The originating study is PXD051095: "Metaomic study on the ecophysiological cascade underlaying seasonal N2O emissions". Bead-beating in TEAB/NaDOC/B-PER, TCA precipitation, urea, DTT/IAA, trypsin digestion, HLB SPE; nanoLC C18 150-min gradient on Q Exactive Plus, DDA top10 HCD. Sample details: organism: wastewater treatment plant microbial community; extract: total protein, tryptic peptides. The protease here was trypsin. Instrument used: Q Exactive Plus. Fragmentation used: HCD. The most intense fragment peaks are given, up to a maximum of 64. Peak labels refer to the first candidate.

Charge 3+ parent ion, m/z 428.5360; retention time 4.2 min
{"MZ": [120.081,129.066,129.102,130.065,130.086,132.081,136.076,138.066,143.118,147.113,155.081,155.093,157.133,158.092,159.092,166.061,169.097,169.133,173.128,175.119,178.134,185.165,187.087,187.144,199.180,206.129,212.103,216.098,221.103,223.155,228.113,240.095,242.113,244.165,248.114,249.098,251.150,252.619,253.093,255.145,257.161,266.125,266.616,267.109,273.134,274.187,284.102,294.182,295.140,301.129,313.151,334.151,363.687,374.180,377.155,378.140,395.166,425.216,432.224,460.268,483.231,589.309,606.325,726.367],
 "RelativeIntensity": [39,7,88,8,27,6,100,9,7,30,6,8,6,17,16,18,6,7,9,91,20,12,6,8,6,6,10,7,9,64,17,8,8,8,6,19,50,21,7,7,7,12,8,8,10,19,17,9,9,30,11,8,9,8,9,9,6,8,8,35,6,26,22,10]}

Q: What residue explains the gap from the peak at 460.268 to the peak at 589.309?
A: Peak-to-peak difference 129.041; matches glutamate (E), residue mass 129.043.

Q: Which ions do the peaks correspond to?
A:
- 175.12: y1
- 274.19: y2
- 460.27: y3
- 589.31: y4
- 726.37: y5
- 363.69: y5^2
- 374.18: y8^3
- 301.13: b2
- 158.09: y1-NH3
- 257.16: y2-NH3
- 483.23: y7-H2O^2
- 273.13: a2
- 377.16: HQE-H2O internal
- 395.17: HQE internal
- 136.08: imm(Y)
- 159.09: imm(W)

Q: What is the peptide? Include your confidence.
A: YHQEHEWVR
Assignment confidence: firm, 99%